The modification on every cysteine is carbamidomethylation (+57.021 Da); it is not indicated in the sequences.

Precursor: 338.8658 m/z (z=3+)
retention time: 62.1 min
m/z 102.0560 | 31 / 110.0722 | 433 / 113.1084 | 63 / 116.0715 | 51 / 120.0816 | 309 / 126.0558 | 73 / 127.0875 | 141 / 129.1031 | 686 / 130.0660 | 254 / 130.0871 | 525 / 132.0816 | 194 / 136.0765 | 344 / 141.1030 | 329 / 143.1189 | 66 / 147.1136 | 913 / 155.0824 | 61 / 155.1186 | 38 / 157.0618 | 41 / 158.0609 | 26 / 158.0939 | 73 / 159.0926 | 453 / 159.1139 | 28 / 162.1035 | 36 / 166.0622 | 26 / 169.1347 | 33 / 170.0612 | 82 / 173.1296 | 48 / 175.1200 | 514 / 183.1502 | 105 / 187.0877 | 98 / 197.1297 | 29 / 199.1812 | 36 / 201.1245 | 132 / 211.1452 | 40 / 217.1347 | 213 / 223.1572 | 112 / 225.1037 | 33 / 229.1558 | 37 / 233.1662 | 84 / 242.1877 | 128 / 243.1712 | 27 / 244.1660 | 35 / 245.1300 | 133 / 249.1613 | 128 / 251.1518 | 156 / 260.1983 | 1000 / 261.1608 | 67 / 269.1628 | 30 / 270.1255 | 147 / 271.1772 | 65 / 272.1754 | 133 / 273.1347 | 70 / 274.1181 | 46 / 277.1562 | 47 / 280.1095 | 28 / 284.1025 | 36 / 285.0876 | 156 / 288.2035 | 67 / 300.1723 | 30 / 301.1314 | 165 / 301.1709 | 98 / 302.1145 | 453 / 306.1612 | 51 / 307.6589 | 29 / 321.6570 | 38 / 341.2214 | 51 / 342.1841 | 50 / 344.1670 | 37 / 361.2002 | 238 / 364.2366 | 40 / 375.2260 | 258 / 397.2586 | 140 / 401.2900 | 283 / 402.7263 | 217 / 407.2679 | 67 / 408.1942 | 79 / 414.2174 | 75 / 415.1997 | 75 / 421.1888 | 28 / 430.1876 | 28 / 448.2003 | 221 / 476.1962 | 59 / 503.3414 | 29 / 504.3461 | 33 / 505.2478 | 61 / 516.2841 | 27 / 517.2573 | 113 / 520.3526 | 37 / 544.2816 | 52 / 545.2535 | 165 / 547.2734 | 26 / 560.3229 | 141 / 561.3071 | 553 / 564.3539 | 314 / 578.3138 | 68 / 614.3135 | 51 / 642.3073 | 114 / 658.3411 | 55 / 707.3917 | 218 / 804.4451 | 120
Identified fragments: H immonium = 110.0722, F immonium = 120.0816, y1-H2O = 129.1031, y1-NH3 = 130.0871, Y immonium = 136.0765, y1 = 147.1136, a2 = 183.1502, b2 = 211.1452, y2-H2O = 242.1877, y2-NH3 = 243.1712, y2 = 260.1983, y7+++ = 301.1709, internal PPF = 342.1841, y3 = 397.2586, y6++ = 402.7263, internal PFY = 408.1942, internal YHI = 414.2174, internal FYH = 448.2003, internal PPFY = 505.2478, internal PFYH = 545.2535, y4 = 560.3229, internal PPFYH = 642.3073, internal PFYHI = 658.3411, y5 = 707.3917, y6 = 804.4451
Putative peptide: IPPFYHIK, probability 99%
Chemical formula: C52H75N11O10
Mass error: +5.6 ppm
Cleavages seen: 7 of 7
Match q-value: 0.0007
Source protein: Mitochondrial 15S rRNA processing factor CCM1 (PPR4, A0A1D8PN34)
Protein positions: 269-276
Species: Candida albicans
Measured neutral mass: 1013.576 Da
Order taken from the database: none

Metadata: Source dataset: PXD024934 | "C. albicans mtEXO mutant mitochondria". The sample was prepared from Candida albicans. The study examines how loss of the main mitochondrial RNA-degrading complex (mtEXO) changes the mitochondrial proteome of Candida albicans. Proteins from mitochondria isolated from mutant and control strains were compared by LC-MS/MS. The sample: material: isolated mitochondria; extract: FASP trypsin digest. Enzyme used for proteolysis: trypsin. Fragment spectra were generated by HCD and measured on LTQ Orbitrap Elite.